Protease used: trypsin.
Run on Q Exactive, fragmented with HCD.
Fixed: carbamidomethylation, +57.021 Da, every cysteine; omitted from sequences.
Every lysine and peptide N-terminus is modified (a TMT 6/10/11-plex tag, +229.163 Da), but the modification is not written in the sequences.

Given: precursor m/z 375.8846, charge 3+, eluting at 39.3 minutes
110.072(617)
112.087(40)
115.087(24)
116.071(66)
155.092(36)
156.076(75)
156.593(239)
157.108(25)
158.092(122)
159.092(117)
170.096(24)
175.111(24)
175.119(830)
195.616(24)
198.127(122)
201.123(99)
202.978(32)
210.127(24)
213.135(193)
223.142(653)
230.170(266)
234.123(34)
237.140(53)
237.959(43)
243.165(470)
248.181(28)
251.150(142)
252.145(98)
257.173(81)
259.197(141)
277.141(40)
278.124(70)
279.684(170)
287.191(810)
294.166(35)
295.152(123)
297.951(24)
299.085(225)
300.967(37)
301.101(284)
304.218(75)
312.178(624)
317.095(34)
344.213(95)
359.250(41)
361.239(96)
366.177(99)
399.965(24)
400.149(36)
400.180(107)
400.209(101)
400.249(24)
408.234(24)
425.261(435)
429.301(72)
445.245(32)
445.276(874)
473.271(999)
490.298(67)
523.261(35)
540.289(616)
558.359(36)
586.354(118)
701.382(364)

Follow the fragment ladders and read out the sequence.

Precursor m/z = 375.8846, charge = 3+, neutral mass = 1124.632 Da.

y ions: C-terminus first, starting mass water plus a proton (19.018):
y1 175.119: +156.101 = R
y2 312.178: +137.059 = H
y3 425.261: +113.083 = L/I
y4 540.289: +115.028 = D
From the end of the y ladder to the whole peptide (MH+): 585.35 = a gap that this step does not resolve

The b ions, taken from the N-terminus, build up from a proton (1.007):
b1 287.191: +286.184 = G with the terminal +229.16
b2 473.271: +186.080 = W
b3 586.354: +113.083 = L/I
b4 701.382: +115.028 = D
The last b ion falls 406.25 short of MH+ minus water, which corresponds to a gap that this step does not resolve

This spectrum was matched to GWIDLHR, which has a computed mass of 1124.629 Da. Note that the steps do not separate L from I.

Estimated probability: 99%
Fragment matches:
110.072  Imm-H
112.087  Imm-R-NH3
156.593  y2²⁺
157.108  y1-H2O
158.092  y1-NH3
159.092  Imm-W
175.119  y1
213.135  y3²⁺
230.170  whole tag
251.150  internal-LH
259.197  a1
287.191  b1
294.166  y2-H2O
295.152  y2-NH3
312.178  y2
366.177  internal-DLH
408.234  y3-NH3
425.261  y3
445.276  a2
473.271  b2
523.261  y4-NH3
540.289  y4
558.359  a3
586.354  b3
701.382  b4